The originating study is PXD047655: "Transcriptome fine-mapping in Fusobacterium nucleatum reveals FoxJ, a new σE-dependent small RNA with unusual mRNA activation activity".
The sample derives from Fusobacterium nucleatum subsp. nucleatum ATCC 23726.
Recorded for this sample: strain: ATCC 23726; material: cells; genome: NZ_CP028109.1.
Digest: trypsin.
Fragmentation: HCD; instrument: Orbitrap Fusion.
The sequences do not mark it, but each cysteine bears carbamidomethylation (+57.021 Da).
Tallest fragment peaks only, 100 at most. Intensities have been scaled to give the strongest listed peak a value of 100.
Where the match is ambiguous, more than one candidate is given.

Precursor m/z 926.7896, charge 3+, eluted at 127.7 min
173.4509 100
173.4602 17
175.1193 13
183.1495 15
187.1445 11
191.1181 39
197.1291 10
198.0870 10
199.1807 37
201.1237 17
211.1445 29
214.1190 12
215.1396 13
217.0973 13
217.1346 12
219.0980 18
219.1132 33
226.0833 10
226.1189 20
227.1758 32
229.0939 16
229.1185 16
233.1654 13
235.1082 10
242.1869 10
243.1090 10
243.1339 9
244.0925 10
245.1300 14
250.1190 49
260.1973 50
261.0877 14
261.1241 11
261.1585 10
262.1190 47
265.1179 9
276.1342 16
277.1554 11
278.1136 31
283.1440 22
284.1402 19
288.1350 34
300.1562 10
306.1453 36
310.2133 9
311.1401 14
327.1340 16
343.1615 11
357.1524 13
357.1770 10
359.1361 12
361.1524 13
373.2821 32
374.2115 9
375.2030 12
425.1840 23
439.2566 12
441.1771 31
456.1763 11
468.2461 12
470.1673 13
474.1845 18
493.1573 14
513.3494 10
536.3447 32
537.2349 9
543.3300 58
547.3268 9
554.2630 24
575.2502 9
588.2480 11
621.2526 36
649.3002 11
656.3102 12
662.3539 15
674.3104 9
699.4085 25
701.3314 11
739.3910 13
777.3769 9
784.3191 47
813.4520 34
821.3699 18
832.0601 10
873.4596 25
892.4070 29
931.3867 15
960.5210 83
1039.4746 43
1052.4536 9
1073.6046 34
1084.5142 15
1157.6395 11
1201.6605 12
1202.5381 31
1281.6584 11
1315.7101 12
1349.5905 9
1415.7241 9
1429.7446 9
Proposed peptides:
* AFSIKDDDFYFNNQLFNYYLLK (almost certain)
PTMs: none | Theoretical neutral mass: 2777.3377 Da | Precursor error: +3.3 ppm | Intensity explained: 38% | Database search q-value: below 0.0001 | Taxon: Fusobacterium nucleatum
Labelled peaks: 960.5210 [y7], 260.1973 [y2], 1039.4746 [b9], 191.1181 [a2], 306.1453 [b3], 813.4520 [y6], 1073.6046 [y8], 288.1350 [b3-H2O], 219.1132 [b2], 536.3447 [y4], 373.2821 [y3], 441.1771 [int NYY], 1202.5381 [b10], 892.4070 [b8], 699.4085 [y5], 554.2630 [int NYYL], 425.1840 [int YFN], 474.1845 [int KDDD], 662.3539 [b6], 493.1573 [int DDDF], 357.1524 [int NNQ], 1201.6605 [y9], 1315.7101 [y10], 375.2030 [int LFN], 187.1445 [y3^2], 588.2480 [int FNYY], 242.1869 [y2-H2O], 547.3268 [b5], 1429.7446 [y11], 777.3769 [b7]